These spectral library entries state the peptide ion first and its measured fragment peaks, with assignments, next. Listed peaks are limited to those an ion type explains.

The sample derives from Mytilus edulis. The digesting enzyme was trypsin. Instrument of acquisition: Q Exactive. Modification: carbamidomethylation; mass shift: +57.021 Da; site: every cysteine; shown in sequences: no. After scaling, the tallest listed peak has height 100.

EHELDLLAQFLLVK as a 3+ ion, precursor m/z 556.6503
m=120.08 i=27 "imm. F"
m=129.10 i=7 "y1-H2O"
m=130.09 i=8 "y1-NH3"
m=147.11 i=19 "y1"
m=200.10 i=23 "int AQ"
m=233.16 i=5 "int FL-CO"
m=246.18 i=16 "y2"
m=249.10 i=28 "b2-H2O"
m=261.16 i=24 "int FL"
m=267.11 i=29 "b2"
m=347.17 i=20 "int AQF"
m=358.16 i=4 "int ELD"
m=359.26 i=16 "y3"
m=374.24 i=26 "y6^2+"
m=378.14 i=15 "b3-H2O"
m=389.22 i=18 "int QFL"
m=396.15 i=37 "b3"
m=460.25 i=13 "int LAQF"
m=472.35 i=14 "y4"
m=491.23 i=5 "b4-H2O"
m=495.22 i=17 "int HELD"
m=509.23 i=7 "b4"
m=606.25 i=60 "b5-H2O"
m=619.42 i=32 "y5"
m=624.26 i=75 "b5"
m=709.35 i=7 "a6"
m=719.34 i=8 "b6-H2O"
m=730.45 i=16 "y6-NH3"
m=737.34 i=100 "b6"
m=747.47 i=23 "y6"
m=818.51 i=56 "y7"
m=850.43 i=22 "b7"
m=921.46 i=7 "b8"
P(correct): 99%

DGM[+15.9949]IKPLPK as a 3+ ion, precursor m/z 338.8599
m=74.06 i=4 "y1^2+"
m=84.08 i=70 "imm. K-NH3"
m=86.10 i=38 "imm. L/I"
m=88.04 i=54 "a1"
m=101.11 i=7 "imm. K"
m=129.10 i=92 "y1-H2O"
m=130.09 i=15 "y1-NH3"
m=145.06 i=6 "a2"
m=147.11 i=27 "y1"
m=226.15 i=20 "y2-H2O"
m=227.65 i=10 "y4^2+"
m=244.16 i=100 "y2"
m=302.08 i=8 "b3-H2O"
m=320.09 i=11 "b3"
m=357.25 i=7 "y3"
m=454.30 i=25 "y4"
m=582.40 i=7 "y5"
P(correct): 99%

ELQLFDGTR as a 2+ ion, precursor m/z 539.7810
m=84.04 i=28 "imm. E-H2O"
m=86.10 i=100 "imm. L/I"
m=88.04 i=4 "imm. D"
m=101.07 i=39 "imm. Q"
m=102.06 i=11 "a1"
m=120.08 i=41 "imm. F"
m=158.09 i=5 "y1-NH3"
m=175.12 i=22 "y1"
m=215.14 i=43 "a2"
m=225.12 i=20 "b2-H2O"
m=242.15 i=9 "int LQ"
m=243.13 i=6 "b2"
m=298.15 i=5 "y5^2+"
m=333.19 i=52 "y3"
m=353.18 i=29 "b3-H2O"
m=371.19 i=4 "b3"
m=409.71 i=12 "y7-H2O^2+"
m=448.21 i=22 "y4"
m=578.26 i=4 "y5-NH3"
m=595.28 i=50 "y5"
m=691.35 i=4 "y6-NH3"
m=708.37 i=41 "y6"
m=818.41 i=4 "y7-H2O"
m=819.40 i=14 "y7-NH3"
m=836.42 i=20 "y7"
P(correct): 99%

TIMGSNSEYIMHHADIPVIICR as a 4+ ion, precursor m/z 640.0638
m=187.14 i=100 "a2"
m=189.07 i=6 "int MG"
m=197.13 i=9 "b2-H2O"
m=202.08 i=4 "int SN"
m=215.14 i=21 "b2"
m=269.11 i=4 "int MH"
m=275.12 i=4 "int HH"
m=276.10 i=4 "int MGS"
m=310.21 i=6 "int IPV"
m=318.12 i=8 "y2-NH3"
m=324.13 i=7 "int HAD"
m=335.15 i=9 "y2"
m=379.22 i=11 "y6^2+"
m=437.21 i=4 "int HADI"
m=448.23 i=21 "y3"
m=461.19 i=7 "int HHAD"
m=561.32 i=57 "y4"
m=597.32 i=7 "y10^2+"
m=660.38 i=24 "y5"
m=665.85 i=7 "y11^2+"
m=731.37 i=5 "y12^2+"
m=731.88 i=9 "y12^2+ isotope"
m=757.43 i=65 "y6"
m=787.91 i=5 "y13^2+"
m=844.37 i=4 "b15^2+"
m=869.45 i=8 "y14^2+"
m=870.53 i=22 "y7"
m=933.97 i=5 "y15^2+"
m=977.49 i=9 "y16^2+"
m=985.55 i=15 "y8"
m=1056.58 i=28 "y9"
m=1106.54 i=8 "y19^2+"
m=1193.64 i=25 "y10"
m=1330.70 i=9 "y11"
m=1461.73 i=6 "y12"
P(correct): 99%